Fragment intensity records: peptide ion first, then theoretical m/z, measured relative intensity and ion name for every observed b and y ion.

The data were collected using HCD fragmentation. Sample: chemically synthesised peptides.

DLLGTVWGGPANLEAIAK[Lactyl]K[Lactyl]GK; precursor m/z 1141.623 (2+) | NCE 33
147.113/18 <y1+>
204.134/25 <y2+>
229.118/49 <b2+>
342.202/31 <b3+>
399.224/15 <b4+>
404.250/60 <y3+>
500.271/20 <b5+>
599.340/7 <b6+>
604.366/53 <y4+>
675.404/100 <y5+>
785.419/12 <b7+>
788.488/25 <y6+>
842.441/19 <b8+>
842.457/19 <y15++>
859.525/43 <y7+>
988.567/44 <y8+>
1101.651/21 <y9+>
1215.694/24 <y10+>
1383.784/35 <y12+>
1440.806/34 <y13+>
1497.827/74 <y14+>
1683.906/62 <y15+>

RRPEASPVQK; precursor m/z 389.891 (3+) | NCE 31
147.113/37 <y1+>
270.156/4 <b4++>
275.171/8 <y2+>
279.666/1 <y5++>
305.675/4 <b5++>
313.210/2 <b2+>
349.191/44 <b6++>
374.240/1 <y3+>
397.717/9 <b7++>
410.262/1 <b3+>
447.251/100 <b8++>
471.293/3 <y4+>
511.281/46 <b9++>
539.305/1 <b4+>
558.325/1 <y5+>
629.362/2 <y6+>
697.374/1 <b6+>
893.495/2 <b8+>

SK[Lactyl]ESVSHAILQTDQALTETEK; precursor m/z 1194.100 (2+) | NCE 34
147.113/30 <y1+>
276.155/23 <y2+>
288.155/71 <b2+>
377.203/67 <y3+>
417.198/48 <b3+>
506.246/28 <y4+>
607.293/68 <y5+>
720.377/37 <y6+>
827.389/28 <b7+>
834.415/20 <b15++>
892.955/19 <y16++>
898.427/100 <b8+>
919.473/22 <y8+>
1011.511/60 <b9+>
1124.595/49 <b10+>
1135.548/27 <y10+>
1252.653/32 <b11+>
1376.690/39 <y12+>
1468.728/24 <b13+>
1489.774/27 <y13+>

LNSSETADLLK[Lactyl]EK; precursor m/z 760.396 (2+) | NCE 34
147.113/30 <y1+>
228.134/91 <b2+>
276.155/20 <y2+>
315.166/35 <b3+>
476.271/78 <y3+>
589.356/32 <y4+>
632.289/43 <b6+>
702.440/42 <y5+>
817.467/39 <y6+>
888.504/75 <y7+>
989.551/100 <y8+>
1118.594/40 <y9+>
1205.626/28 <y10+>
1292.658/67 <y11+>

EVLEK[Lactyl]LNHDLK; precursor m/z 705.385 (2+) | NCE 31
147.113/100 <y1+>
229.118/77 <b2+>
260.197/45 <y2+>
342.202/26 <b3+>
370.208/10 <y6++>
375.224/5 <y3+>
512.283/15 <y4+>
575.791/10 <b9++>
591.330/23 <y9++>
626.326/41 <y5+>
632.333/7 <b10++>
739.410/52 <y6+>
939.526/27 <y7+>
1035.547/15 <b8+>
1068.568/13 <y8+>
1150.574/12 <b9+>
1181.652/26 <y9+>
1280.721/4 <y10+>

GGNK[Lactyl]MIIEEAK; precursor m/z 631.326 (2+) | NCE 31
115.050/20 <b2+>
147.113/50 <y1+>
218.150/36 <y2+>
229.093/31 <b3+>
347.193/28 <y3+>
351.705/1 <y6++>
429.209/66 <b4+>
476.235/44 <y4+>
517.284/16 <y8++>
560.250/13 <b5+>
589.319/80 <y5+>
673.334/9 <b6+>
702.403/85 <y6+>
786.418/3 <b7+>
833.444/100 <y7+>
1033.560/15 <y8+>
1115.540/1 <b10+>

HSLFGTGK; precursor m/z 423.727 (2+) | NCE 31
147.113/100 <y1+>
204.134/33 <y2+>
225.098/45 <b2+>
243.129/7 <b4++>
305.182/19 <y3+>
338.182/17 <b3+>
355.198/6 <y7++>
362.203/18 <y4+>
485.251/1 <b4+>
509.272/17 <y5+>
542.272/4 <b5+>
622.356/24 <y6+>
643.320/3 <b6+>
700.341/14 <b7+>
709.388/56 <y7+>

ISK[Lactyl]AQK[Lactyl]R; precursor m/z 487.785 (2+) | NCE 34
175.119/26 <y1+>
201.123/10 <b2+>
287.669/1 <y4++>
375.235/10 <y2+>
387.727/16 <y5++>
401.239/2 <b3+>
431.243/8 <y6++>
472.277/1 <b4+>
503.294/30 <y3+>
574.331/100 <y4+>
600.335/1 <b5+>
774.447/52 <y5+>
861.479/89 <y6+>

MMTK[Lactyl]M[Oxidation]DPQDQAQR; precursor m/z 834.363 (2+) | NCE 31
175.119/24 <y1+>
263.088/15 <b2+>
303.178/18 <y2+>
364.136/6 <b3+>
374.215/16 <y3+>
421.709/4 <y7++>
502.273/17 <y4+>
552.741/5 <y9++>
617.300/23 <y5+>
652.799/13 <y10++>
683.278/3 <b11++>
711.287/1 <b5+>
745.359/5 <y6+>
826.314/1 <b6+>
842.411/100 <y7+>
957.438/30 <y8+>
1051.426/1 <b8+>
1104.474/24 <y9+>
1294.511/1 <b10+>
1304.590/2 <y10+>
1405.638/1 <y11+>

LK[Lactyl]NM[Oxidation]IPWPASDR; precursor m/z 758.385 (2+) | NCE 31
175.119/78 <y1+>
314.207/30 <b2+>
366.177/6 <y6++>
377.178/6 <y3+>
428.250/28 <b3+>
448.215/12 <y4+>
545.268/33 <y5+>
575.286/36 <b4+>
688.370/7 <b5+>
731.347/20 <y6+>
785.423/2 <b6+>
828.400/100 <y7+>
941.484/11 <y8+>
1088.519/8 <y9+>
1202.562/17 <y10+>
1341.651/2 <b11+>

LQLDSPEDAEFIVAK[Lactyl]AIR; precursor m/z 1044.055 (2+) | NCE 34
175.119/22 <y1+>
242.150/100 <b2+>
288.203/6 <y2+>
355.234/11 <b3+>
359.240/16 <y3+>
470.261/15 <b4+>
557.293/7 <b5+>
559.356/15 <y4+>
630.393/32 <y5+>
729.462/37 <y6+>
765.912/4 <y13++>
783.388/1 <b7+>
842.546/27 <y7+>
989.614/41 <y8+>
1098.495/2 <b10+>
1118.657/32 <y9+>
1189.694/39 <y10+>
1304.721/24 <y11+>
1433.763/13 <y12+>
1530.816/95 <y13+>
1617.848/31 <y14+>
1732.875/23 <y15+>
1845.959/13 <y16+>

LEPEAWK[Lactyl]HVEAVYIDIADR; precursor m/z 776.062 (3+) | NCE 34
175.119/92 <y1+>
181.095/4 <y3++>
243.134/41 <b2+>
290.146/9 <y2+>
340.187/4 <b3+>
361.183/16 <y3+>
474.267/62 <y4+>
589.294/71 <y5+>
632.333/5 <y11++>
700.862/18 <y12++>
702.378/51 <y6+>
800.920/12 <y13++>
865.441/100 <y7+>
893.960/10 <y14++>
929.478/26 <y15++>
964.510/36 <y8+>
994.000/16 <y16++>
1035.547/45 <y9+>
1042.526/60 <y17++>
1162.589/6 <b9+>
1164.589/75 <y10+>
1263.658/56 <y11+>
1400.717/49 <y12+>
1600.833/14 <y13+>